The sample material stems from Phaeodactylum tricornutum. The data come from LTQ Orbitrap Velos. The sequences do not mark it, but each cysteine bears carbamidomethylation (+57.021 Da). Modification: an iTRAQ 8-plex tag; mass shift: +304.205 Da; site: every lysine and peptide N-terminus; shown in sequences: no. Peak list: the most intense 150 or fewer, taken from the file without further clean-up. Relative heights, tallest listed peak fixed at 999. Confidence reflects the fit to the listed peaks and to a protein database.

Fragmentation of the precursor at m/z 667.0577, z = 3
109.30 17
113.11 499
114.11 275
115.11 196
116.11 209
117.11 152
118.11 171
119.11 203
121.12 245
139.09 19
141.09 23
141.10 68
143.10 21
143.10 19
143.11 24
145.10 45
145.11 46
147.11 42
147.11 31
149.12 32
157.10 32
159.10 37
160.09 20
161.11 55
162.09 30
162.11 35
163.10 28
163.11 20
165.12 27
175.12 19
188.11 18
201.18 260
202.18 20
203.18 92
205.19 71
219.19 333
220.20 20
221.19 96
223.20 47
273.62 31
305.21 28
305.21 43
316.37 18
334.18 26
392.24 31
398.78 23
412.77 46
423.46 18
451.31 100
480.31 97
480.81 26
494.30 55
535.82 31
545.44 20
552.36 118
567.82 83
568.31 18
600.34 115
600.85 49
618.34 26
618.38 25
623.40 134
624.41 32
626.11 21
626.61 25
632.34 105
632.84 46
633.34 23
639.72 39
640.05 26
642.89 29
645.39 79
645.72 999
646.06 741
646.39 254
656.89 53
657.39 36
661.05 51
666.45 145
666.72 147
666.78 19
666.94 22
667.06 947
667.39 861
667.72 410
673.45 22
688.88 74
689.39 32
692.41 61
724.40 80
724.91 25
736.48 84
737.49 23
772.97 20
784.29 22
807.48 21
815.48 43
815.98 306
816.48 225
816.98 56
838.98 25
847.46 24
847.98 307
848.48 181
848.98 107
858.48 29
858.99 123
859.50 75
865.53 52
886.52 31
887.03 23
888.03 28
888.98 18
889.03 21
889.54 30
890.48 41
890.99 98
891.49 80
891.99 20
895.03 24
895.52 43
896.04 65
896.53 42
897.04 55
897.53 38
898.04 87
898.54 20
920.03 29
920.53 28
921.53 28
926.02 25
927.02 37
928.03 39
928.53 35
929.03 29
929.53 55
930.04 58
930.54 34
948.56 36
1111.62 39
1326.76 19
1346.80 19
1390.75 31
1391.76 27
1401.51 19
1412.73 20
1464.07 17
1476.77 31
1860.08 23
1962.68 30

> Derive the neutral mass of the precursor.
In daltons, 1998.151, from (m/z − 1.00728) × 3.

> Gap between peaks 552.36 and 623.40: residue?
Taking the difference yields 71.04, in agreement with alanine (A), residue mass 71.04.

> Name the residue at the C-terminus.
Lysine, symbol K.

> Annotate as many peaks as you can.
451.31,y1
552.36,y2
623.40,y3
736.48,y4
865.53,y5
392.24,b1
412.77,b2^2+
494.30,b3^2+
567.82,b4^2+
632.34,b5^2+
688.88,b6^2+
724.40,b7^2+
948.56,y6-CH4SO
1111.62,y7-CH4SO
645.72,p-CH4SO^3+
661.05,p-H2O^3+
667.06,p^3+
305.21,cleaved tag
113.11,tag reporter
114.11,tag reporter
115.11,tag reporter
116.11,tag reporter
117.11,tag reporter
118.11,tag reporter
119.11,tag reporter
121.12,tag reporter
568.31,b4^2+ iso1
624.41,y3 iso1
632.84,b5^2+ iso1
633.34,b5^2+ iso2
646.06,p-CH4SO^3+ iso1
646.39,p-CH4SO^3+ iso2
667.39,p^3+ iso1
667.72,p^3+ iso2
689.39,b6^2+ iso1
724.91,b7^2+ iso1
737.49,y4 iso1

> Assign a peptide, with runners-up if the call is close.
SKYM[Oxidation]ELATK
Est. probability: 0.99